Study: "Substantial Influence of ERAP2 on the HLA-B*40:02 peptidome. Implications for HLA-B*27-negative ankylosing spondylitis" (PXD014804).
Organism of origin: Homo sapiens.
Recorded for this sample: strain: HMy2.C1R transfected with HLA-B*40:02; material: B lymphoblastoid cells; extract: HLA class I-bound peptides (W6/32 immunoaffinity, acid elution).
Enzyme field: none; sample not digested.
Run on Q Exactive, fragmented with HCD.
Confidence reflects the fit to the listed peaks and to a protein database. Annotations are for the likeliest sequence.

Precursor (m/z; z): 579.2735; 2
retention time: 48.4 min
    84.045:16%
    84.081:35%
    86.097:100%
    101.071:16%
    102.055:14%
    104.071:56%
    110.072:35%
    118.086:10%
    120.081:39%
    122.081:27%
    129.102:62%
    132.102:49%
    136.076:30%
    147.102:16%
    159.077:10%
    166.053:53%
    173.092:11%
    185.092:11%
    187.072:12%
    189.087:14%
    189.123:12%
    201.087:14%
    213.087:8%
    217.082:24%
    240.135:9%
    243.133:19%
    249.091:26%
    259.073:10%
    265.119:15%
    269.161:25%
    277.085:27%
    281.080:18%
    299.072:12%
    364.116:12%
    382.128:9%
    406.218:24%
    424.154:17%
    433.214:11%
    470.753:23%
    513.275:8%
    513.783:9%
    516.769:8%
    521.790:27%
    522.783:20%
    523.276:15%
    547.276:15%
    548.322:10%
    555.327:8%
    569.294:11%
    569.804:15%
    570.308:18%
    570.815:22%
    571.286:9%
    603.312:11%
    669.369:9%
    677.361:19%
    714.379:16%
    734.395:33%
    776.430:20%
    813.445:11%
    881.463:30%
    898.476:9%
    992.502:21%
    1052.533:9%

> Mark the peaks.
- 132.102: y1
- 269.161: y2
- 406.218: y3
- 734.395: y6
- 881.463: y7
- 277.085: b2
- 424.154: b3
- 992.502: y8-H2O
- 213.087: b2-CH4SO
- 259.073: b2-H2O
- 249.091: a2
- 547.276: p-CH4SO(2+)
- 84.045: E-H2O immonium
- 86.097: L/I immonium
- 101.071: Q immonium
- 102.055: E immonium
- 110.072: H immonium
- 120.081: F immonium

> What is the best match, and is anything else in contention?
M[Oxidation]EFSQIHHL
Conf.: 0.99